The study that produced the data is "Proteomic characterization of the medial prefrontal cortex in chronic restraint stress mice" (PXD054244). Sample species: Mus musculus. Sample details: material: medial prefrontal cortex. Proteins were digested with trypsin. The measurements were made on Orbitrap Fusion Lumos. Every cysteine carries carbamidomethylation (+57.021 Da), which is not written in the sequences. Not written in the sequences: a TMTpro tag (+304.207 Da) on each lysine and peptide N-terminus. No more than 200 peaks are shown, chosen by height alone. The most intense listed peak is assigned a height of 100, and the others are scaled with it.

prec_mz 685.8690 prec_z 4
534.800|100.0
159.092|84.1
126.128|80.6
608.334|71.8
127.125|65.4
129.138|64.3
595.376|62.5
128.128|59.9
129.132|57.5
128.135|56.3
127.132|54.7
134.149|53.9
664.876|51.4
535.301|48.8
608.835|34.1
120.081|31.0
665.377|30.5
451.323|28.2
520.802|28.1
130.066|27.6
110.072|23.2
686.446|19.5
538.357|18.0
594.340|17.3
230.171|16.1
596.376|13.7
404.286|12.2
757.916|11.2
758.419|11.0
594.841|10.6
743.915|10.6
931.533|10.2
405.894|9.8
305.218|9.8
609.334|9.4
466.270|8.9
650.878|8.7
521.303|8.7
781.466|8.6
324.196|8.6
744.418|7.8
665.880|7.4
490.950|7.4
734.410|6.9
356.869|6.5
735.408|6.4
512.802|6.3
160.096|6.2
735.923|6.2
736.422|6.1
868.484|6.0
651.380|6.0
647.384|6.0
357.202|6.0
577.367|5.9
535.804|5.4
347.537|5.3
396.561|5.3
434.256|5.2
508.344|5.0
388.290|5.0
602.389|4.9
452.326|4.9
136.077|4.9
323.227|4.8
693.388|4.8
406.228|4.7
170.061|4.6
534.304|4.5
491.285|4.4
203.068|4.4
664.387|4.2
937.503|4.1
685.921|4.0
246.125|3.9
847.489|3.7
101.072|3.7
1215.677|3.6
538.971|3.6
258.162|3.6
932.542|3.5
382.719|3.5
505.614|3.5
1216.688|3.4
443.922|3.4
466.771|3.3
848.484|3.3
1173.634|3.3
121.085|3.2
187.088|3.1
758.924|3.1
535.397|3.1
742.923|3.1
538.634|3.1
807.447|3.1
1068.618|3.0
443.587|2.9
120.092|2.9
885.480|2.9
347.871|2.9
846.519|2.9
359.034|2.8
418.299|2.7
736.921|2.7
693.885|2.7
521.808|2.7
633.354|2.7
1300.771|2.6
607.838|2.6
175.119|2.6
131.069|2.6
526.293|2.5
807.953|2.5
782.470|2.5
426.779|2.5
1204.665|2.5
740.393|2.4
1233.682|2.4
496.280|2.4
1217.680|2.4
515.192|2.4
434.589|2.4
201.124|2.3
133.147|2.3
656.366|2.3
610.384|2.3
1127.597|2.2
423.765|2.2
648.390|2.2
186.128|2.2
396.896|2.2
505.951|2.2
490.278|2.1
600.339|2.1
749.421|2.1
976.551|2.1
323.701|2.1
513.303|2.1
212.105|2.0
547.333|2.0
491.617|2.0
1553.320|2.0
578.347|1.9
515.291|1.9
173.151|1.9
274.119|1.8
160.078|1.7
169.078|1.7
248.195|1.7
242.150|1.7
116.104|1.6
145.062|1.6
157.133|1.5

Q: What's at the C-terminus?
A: It is lysine (K).

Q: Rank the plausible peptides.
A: RADQVGHFLWVGSDSWGSK (high, 99%)

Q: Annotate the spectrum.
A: 534.800 = b7²⁺, 159.092 = imm. W, 126.128 = reporter, 608.334 = b8²⁺, 127.125 = reporter, 129.138 = reporter, 595.376 = y3, 128.128 = reporter, 129.132 = reporter, 128.135 = reporter, 127.132 = reporter, 134.149 = reporter, 664.876 = b9²⁺, 535.301 = b7²⁺ iso1, 608.835 = b8²⁺ iso1, 120.081 = imm. F, 665.377 = b9²⁺ iso1, 451.323 = y1, 110.072 = imm. H, 538.357 = y2, 596.376 = y3 iso1, 757.916 = b10²⁺, 758.419 = b10²⁺ iso1, 931.533 = b6, 405.894 = b8³⁺, 305.218 = cleaved tag, 609.334 = b8²⁺ iso2, 466.270 = b6²⁺, 781.466 = y4, 324.196 = b3²⁺, 665.880 = b9²⁺ iso2, 356.869 = b7³⁺, 160.096 = imm. W iso1, 868.484 = y5, 647.384 = b3, 357.202 = b7³⁺ iso1, 577.367 = y3-H2O, 535.804 = b7²⁺ iso2, 452.326 = y1 iso1, 406.228 = b8³⁺ iso1, 203.068 = int(SD), 246.125 = int(SW-CO), 101.072 = imm. Q, 538.971 = b11³⁺ iso1, 932.542 = b6 iso1, 382.719 = y4-NH3²⁺, 505.614 = b10³⁺, 443.922 = b9³⁺ iso1, 466.771 = b6²⁺ iso1, 121.085 = imm. F iso1, 758.924 = b10²⁺ iso2, 538.634 = b11³⁺, 807.447 = b11²⁺, 443.587 = b9³⁺, 526.293 = b7-NH3²⁺, 807.953 = b11²⁺ iso1, 782.470 = y4 iso1, 133.147 = reporter, 656.366 = b9-NH3²⁺, 648.390 = b3 iso1, 505.951 = b10³⁺ iso1, 578.347 = y3-NH3, 274.119 = int(SW), 145.062 = int(GS)